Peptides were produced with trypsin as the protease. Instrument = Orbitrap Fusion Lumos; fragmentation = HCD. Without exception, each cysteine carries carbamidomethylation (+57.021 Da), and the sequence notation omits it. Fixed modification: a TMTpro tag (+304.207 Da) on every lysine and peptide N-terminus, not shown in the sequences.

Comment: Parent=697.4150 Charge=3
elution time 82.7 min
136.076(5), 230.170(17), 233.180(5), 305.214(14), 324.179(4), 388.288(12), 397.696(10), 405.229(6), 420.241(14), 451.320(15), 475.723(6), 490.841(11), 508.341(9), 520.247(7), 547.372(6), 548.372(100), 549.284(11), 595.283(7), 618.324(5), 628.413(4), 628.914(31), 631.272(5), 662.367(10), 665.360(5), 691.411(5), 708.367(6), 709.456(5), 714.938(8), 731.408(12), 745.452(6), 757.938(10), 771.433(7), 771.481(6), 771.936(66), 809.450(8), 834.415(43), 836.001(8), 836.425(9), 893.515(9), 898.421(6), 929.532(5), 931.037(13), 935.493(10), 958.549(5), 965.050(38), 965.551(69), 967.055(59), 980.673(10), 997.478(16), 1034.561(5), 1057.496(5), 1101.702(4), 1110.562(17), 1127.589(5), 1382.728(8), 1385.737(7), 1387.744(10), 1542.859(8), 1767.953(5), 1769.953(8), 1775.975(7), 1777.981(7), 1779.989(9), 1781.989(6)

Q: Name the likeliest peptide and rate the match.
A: DELGDYLKPK [99%]

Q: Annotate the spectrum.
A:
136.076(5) immonium Y, 230.170(17) ?, 233.180(5) ?, 305.214(14) cleaved tag, 324.179(4) ?, 388.288(12) ?, 397.696(10) ?, 405.229(6) ?, 420.241(14) b1, 451.320(15) y1, 475.723(6) ?, 490.841(11) y3++, 508.341(9) ?, 520.247(7) ?, 547.372(6) ?, 548.372(100) y2, 549.284(11) b2, 595.283(7) ?, 618.324(5) ?, 628.413(4) ?, 628.914(31) y5++, 631.272(5) ?, 662.367(10) b3, 665.360(5) ?, 691.411(5) p-H2O+++, 708.367(6) ?, 709.456(5) int. YLK, 714.938(8) y7++, 731.408(12) ?, 745.452(6) ?, 757.938(10) ?, 771.433(7) ?, 771.481(6) y8++, 771.936(66) b8++, 809.450(8) ?, 834.415(43) b5, 836.001(8) y9++, 836.425(9) ?, 893.515(9) ?, 898.421(6) ?, 929.532(5) ?, 931.037(13) ?, 935.493(10) ?, 958.549(5) ?, 965.050(38) ?, 965.551(69) ?, 967.055(59) ?, 980.673(10) y3, 997.478(16) b6, 1034.561(5) ?, 1057.496(5) ?, 1101.702(4) ?, 1110.562(17) b7, 1127.589(5) ?, 1382.728(8) ?, 1385.737(7) ?, 1387.744(10) ?, 1542.859(8) b8, 1767.953(5) ?, 1769.953(8) ?, 1775.975(7) ?, 1777.981(7) ?, 1779.989(9) ?, 1781.989(6) ?

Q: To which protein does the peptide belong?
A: Large ribosomal subunit protein mL46 (MRPL46, Q9H2W6), residues 258 to 267.